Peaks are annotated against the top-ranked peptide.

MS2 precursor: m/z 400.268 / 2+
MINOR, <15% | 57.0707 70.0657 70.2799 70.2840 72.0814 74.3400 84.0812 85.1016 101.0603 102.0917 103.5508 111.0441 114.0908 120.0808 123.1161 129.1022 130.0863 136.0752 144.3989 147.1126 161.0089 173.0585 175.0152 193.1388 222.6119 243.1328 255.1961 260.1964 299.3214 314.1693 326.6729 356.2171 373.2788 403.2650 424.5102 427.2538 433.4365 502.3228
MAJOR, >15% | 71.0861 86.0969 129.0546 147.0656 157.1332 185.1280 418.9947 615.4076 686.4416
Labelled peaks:
- y1, 147.11
- y2, 260.20
- y3, 373.28
- y4, 502.32
- y5, 615.41
- y6, 686.44
- b2, 185.13
- b4, 427.25
- y1-H2O, 129.10
- y1-NH3, 130.09
- a2, 157.13
- int LE, 243.13
- int ALE, 314.17
- int LEI, 356.22
- imm. K-NH3, 84.08
- imm. L/I, 86.10
Rank 1: LALEILK
Est. probability: 0.95
PTMs: none
Explained intensity: 55%
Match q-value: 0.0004
Measured neutral mass: 798.521 Da
Order not shown by the fragments: none

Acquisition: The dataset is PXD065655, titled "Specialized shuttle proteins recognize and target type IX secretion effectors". Sample organism: Flavobacterium johnsoniae. Digestion was done with trypsin. The experiment used Q Exactive Plus as its mass spectrometer. The software merged each recognised isotope cluster into one peak at charge 1.